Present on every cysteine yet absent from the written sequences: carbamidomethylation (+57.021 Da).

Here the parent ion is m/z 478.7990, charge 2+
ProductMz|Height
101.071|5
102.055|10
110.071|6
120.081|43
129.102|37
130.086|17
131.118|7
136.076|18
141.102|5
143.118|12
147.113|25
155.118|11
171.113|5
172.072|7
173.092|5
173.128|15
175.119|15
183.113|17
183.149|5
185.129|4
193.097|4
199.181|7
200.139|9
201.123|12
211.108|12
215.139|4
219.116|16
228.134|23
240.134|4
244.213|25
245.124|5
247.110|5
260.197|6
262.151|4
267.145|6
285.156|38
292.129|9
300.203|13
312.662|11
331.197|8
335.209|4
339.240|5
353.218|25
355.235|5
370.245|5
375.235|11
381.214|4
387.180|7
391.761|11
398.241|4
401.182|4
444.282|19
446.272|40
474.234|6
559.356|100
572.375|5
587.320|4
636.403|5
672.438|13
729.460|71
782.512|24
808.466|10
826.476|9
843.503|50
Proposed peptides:
  INGILAISR (almost certain, 99%)
Mass error: +2.1 ppm
Share of listed intensity explained: 53%
Bond coverage: 8 of 8
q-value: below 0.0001
Precursor neutral mass: 955.583 Da
Peak annotations: 175.119: y1, 262.151: y2, 375.235: y3, 446.272: y4, 559.356: y5, 672.438: y6, 729.460: y7, 843.503: y8, 228.134: b2, 285.156: b3, 398.241: b4, 245.124: y2-NH3, 826.476: y8-NH3, 211.108: b2-NH3, 267.145: b3-H2O, 381.214: b4-NH3, 200.139: a2, 370.245: a4, 143.118: int(GI-CO), 171.113: int(GI), 172.072: int(NG), 173.128: int(IS-CO), 183.113: int(IS-H2O), 185.129: int(LA), 201.123: int(IS), 355.235: int(GILA)

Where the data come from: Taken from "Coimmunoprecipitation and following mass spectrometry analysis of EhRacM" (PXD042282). The origin of the sample is Entamoeba histolytica HM-1:IMSS. Experimental condition: strain: HM-1:IMSS; material: trophozoites; genotype: HA-EhRacM overexpression; treatment: DSP crosslinking; medium: BIS medium; extract: anti-HA co-immunoprecipitation eluate. Digestion enzyme: trypsin. The instrument in this experiment was Orbitrap Fusion Lumos.